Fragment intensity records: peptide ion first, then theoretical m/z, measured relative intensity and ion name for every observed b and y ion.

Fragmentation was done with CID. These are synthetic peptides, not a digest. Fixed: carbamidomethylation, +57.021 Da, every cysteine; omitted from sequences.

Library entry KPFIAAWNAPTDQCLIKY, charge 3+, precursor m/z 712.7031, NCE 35
(212.13; 0.1) (y3 2+)
(226.15; 0.4) (b2)
(243.66; 0.2) (b4 2+)
(279.18; 0.2) (b5 2+)
(310.18; 26.8) (y2)
(373.22; 0.7) (b3)
(407.73; 1.4) (b7 2+)
(412.72; 0.7) (y6 2+)
(423.26; 4.5) (y3)
(464.76; 2.3) (b8 2+)
(470.23; 0.6) (y7 2+)
(486.31; 9.0) (b4)
(500.27; 16.2) (b9 2+)
(536.34; 2.2) (y4)
(548.80; 1.6) (b10 2+)
(557.34; 2.7) (b5)
(569.28; 21.4) (y9 2+)
(599.32; 2.5) (b11 2+)
(604.80; 11.0) (y10 2+)
(628.38; 6.4) (b6)
(656.84; 3.2) (b12 2+)
(661.82; 1.2) (y11 2+)
(696.37; 3.9) (y5)
(720.87; 0.2) (b13 2+)
(754.86; 2.9) (y12 2+)
(790.38; 0.6) (y13 2+)
(800.88; 3.1) (b14 2+)
(814.46; 7.0) (b7)
(824.43; 1.6) (y6)
(857.42; 12.4) (b15 2+)
(882.44; 0.8) (y15 2+)
(913.97; 100.0) (b16 2+)
(928.50; 6.3) (b8)
(939.46; 2.7) (y7)
(978.01; 38.5) (b17 2+)
(999.54; 17.2) (b9)
(1004.50; 0.9) (y17 2+)
(1040.51; 1.8) (y8)
(1096.59; 0.2) (b10)
(1137.56; 21.0) (y9)
(1197.64; 0.4) (b11)
(1208.60; 2.1) (y10)
(1312.67; 0.7) (b12)
(1322.64; 0.2) (y11)
(1440.73; 0.1) (b13)
(1508.72; 0.1) (y12)
(1579.76; 0.1) (y13)
(1600.76; 0.1) (b14)
(1713.84; 0.1) (b15)

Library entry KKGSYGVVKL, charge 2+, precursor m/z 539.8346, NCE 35
(257.20; 5.2) (b2)
(258.18; 0.8) (y5 2+)
(260.20; 23.4) (y2)
(311.17; 0.3) (b6 2+)
(314.22; 1.1) (b3)
(359.27; 8.0) (y3)
(383.23; 0.9) (y7 2+)
(401.25; 2.4) (b4)
(410.24; 3.8) (b8 2+)
(458.33; 2.3) (y4)
(474.29; 75.9) (b9 2+)
(475.79; 54.4) (y9 2+)
(515.36; 5.1) (y5)
(564.31; 5.1) (b5)
(621.34; 1.5) (b6)
(678.42; 2.5) (y6)
(720.40; 24.1) (b7)
(765.45; 2.2) (y7)
(819.47; 100.0) (b8)
(822.47; 36.5) (y8)
(947.57; 2.2) (b9)
(950.57; 30.5) (y9)

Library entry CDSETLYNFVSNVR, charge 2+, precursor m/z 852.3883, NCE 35
(274.19; 6.8) (y2)
(276.06; 4.4) (b2)
(363.10; 4.6) (b3)
(388.23; 13.5) (y3)
(418.22; 6.6) (y7 2+)
(475.26; 68.7) (y4)
(492.14; 6.5) (b4)
(556.30; 4.2) (y9 2+)
(574.33; 38.0) (y5)
(593.19; 9.3) (b5)
(606.82; 3.0) (y10 2+)
(671.34; 7.8) (y11 2+)
(706.27; 30.9) (b6)
(721.40; 36.9) (y6)
(772.37; 1.9) (y13 2+)
(835.44; 100.0) (y7)
(869.33; 13.0) (b7)
(983.38; 11.3) (b8)
(998.51; 96.7) (y8)
(1111.59; 31.7) (y9)
(1130.45; 14.4) (b9)
(1212.64; 46.5) (y10)
(1229.51; 35.7) (b10)
(1316.55; 8.0) (b11)
(1341.68; 4.8) (y11)
(1428.71; 8.8) (y12)
(1430.59; 8.6) (b12)
(1529.66; 11.2) (b13)
(1543.74; 0.4) (y13)

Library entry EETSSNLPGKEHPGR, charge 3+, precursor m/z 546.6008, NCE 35
(165.10; 0.7) (y3 2+)
(175.12; 2.2) (y1)
(232.14; 1.4) (y2)
(233.63; 1.8) (y4 2+)
(259.09; 8.2) (b2)
(298.15; 1.6) (y5 2+)
(329.19; 19.7) (y3)
(360.14; 2.5) (b3)
(362.20; 0.8) (y6 2+)
(390.71; 7.5) (y7 2+)
(439.24; 100.0) (y8 2+)
(447.17; 2.5) (b4)
(466.25; 6.0) (y4)
(495.78; 18.6) (y9 2+)
(522.25; 1.0) (b10 2+)
(552.80; 11.9) (y10 2+)
(586.78; 0.6) (b11 2+)
(595.29; 4.5) (y5)
(596.32; 36.2) (y11 2+)
(639.83; 37.1) (y12 2+)
(648.25; 0.6) (b6)
(655.30; 4.3) (b12 2+)
(690.35; 88.1) (y13 2+)
(703.83; 0.4) (b13 2+)
(723.39; 0.7) (y6)
(732.34; 1.8) (b14 2+)
(754.88; 10.1) (y14 2+)
(761.33; 7.2) (b7)
(780.41; 0.6) (y7)
(858.38; 0.2) (b8)
(877.46; 2.3) (y8)
(915.41; 0.2) (b9)
(1172.54; 0.3) (b11)

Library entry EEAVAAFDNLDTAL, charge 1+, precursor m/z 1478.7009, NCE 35
(429.20; 0.3) (b4)
(500.24; 0.7) (b5)
(532.30; 0.5) (y5)
(571.27; 2.2) (b6)
(646.34; 0.9) (y6)
(718.34; 4.9) (b7)
(761.37; 1.8) (y7)
(833.37; 6.2) (b8)
(908.44; 8.2) (y8)
(947.41; 6.1) (b9)
(979.47; 8.2) (y9)
(1050.51; 9.5) (y10)
(1060.49; 29.2) (b10)
(1149.58; 3.4) (y11)
(1175.52; 20.1) (b11)
(1220.62; 3.3) (y12)
(1276.57; 35.9) (b12)
(1347.61; 100.0) (b13)
(1349.66; 1.3) (y13)

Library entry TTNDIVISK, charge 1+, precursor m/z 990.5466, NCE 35
(317.15; 1.5) (b3)
(347.23; 33.1) (y3)
(432.17; 54.4) (b4)
(446.30; 75.1) (y4)
(545.26; 44.9) (b5)
(559.38; 69.1) (y5)
(644.33; 100.0) (b6)
(674.41; 16.0) (y6)
(757.41; 58.7) (b7)
(788.45; 27.7) (y7)
(844.44; 18.3) (b8)
(889.50; 5.0) (y8)

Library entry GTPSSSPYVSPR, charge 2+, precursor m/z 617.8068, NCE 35
(175.12; 0.8) (y1)
(256.13; 0.9) (b3)
(272.17; 11.5) (y2)
(343.16; 7.6) (b4)
(359.70; 74.2) (y6 2+)
(403.21; 0.6) (y7 2+)
(430.19; 13.7) (b5)
(458.27; 7.5) (y4)
(490.25; 1.3) (y9 2+)
(589.30; 2.9) (y11 2+)
(621.34; 2.4) (y5)
(718.39; 100.0) (y6)
(777.34; 2.8) (b8)
(805.42; 52.8) (y7)
(876.41; 38.1) (b9)
(892.45; 27.1) (y8)
(963.44; 10.9) (b10)
(979.48; 13.0) (y9)
(1060.49; 0.9) (b11)
(1076.54; 16.0) (y10)

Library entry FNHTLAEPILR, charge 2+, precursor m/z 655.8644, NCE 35
(262.12; 4.9) (b2)
(288.20; 2.6) (y2)
(314.19; 1.9) (y5 2+)
(399.18; 14.9) (b3)
(401.29; 3.6) (y3)
(406.26; 2.2) (y7 2+)
(407.20; 0.4) (b7 2+)
(498.34; 41.7) (y4)
(500.23; 20.9) (b4)
(512.27; 3.5) (b9 2+)
(525.31; 100.0) (y9 2+)
(568.81; 7.7) (b10 2+)
(582.33; 13.1) (y10 2+)
(613.31; 36.4) (b5)
(627.38; 48.9) (y5)
(684.35; 13.3) (b6)
(698.42; 77.5) (y6)
(811.50; 56.6) (y7)
(813.39; 30.5) (b7)
(910.44; 5.3) (b8)
(912.55; 57.4) (y8)
(1023.53; 0.5) (b9)
(1049.61; 10.8) (y9)
(1136.61; 5.2) (b10)
(1163.65; 12.6) (y10)

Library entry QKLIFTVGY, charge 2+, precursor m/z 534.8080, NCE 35
(182.08; 12.3) (y1)
(239.10; 44.9) (y2)
(257.16; 1.2) (b2)
(338.17; 13.8) (y3)
(366.23; 0.4) (b6 2+)
(370.24; 6.4) (b3)
(415.76; 6.3) (b7 2+)
(439.22; 28.2) (y4)
(444.27; 11.5) (b8 2+)
(483.33; 49.5) (b4)
(586.29; 100.0) (y5)
(630.40; 11.8) (b5)
(699.37; 7.4) (y6)
(731.45; 9.7) (b6)
(812.46; 12.1) (y7)
(830.51; 41.1) (b7)
(887.53; 12.4) (b8)
(940.55; 0.8) (y8)